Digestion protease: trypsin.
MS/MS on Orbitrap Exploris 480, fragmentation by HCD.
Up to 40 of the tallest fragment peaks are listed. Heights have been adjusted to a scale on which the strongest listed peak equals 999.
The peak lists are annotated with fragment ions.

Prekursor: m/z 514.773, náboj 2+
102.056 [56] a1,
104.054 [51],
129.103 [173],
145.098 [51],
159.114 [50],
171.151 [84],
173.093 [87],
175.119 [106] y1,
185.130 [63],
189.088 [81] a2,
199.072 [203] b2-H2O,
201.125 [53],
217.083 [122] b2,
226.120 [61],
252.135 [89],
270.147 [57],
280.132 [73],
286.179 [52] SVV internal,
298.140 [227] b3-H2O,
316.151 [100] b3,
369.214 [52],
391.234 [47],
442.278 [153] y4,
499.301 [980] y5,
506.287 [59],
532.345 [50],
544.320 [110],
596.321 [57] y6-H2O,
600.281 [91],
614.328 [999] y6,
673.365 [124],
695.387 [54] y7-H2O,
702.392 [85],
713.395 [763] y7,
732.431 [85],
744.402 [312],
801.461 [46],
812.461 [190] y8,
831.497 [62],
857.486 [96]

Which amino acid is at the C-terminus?
R, arginine.

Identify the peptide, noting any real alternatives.
- ESVVDGPGLR	high, 99%

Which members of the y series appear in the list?
y1, y4, y5, y6, y7 and y8.

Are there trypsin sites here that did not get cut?
None.

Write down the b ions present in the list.
b2 and b3.

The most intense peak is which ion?
m/z 614.328 is assigned as y6, that is, the last 6 residues (DGPGLR), charge 1+.